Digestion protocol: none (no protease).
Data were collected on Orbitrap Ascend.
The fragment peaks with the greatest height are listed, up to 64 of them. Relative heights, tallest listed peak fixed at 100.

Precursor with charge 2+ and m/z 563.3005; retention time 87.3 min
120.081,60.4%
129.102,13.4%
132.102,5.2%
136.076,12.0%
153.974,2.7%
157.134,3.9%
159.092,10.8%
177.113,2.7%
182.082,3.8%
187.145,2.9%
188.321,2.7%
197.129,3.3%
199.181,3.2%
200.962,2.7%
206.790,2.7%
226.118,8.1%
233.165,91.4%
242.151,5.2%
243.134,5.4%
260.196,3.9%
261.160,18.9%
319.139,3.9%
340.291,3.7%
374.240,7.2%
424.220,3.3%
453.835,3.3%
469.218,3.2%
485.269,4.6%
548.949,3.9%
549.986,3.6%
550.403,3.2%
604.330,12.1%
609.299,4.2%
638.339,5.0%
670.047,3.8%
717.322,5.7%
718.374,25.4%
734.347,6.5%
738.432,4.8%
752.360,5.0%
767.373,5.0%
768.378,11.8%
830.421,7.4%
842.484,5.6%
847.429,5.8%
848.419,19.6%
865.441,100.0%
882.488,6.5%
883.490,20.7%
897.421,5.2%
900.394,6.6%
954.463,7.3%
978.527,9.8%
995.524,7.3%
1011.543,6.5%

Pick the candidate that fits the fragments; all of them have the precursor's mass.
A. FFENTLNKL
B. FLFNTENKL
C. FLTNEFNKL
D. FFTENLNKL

Answer: B, FLFNTENKL.

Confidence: 99%
Identified fragments: 865.441: y7 | 233.165: a2 | 120.081: F immonium | 718.374: y6 | 848.419: y7-17 | 261.160: b2 | 604.330: y5 | 978.527: y8 | 374.240: y3 | 734.347: b6-18 | 847.429: y7-18 | 132.102: y1 | 752.360: b6 | 485.269: y4-18 | 260.196: y2 | 424.220: y7-18^2+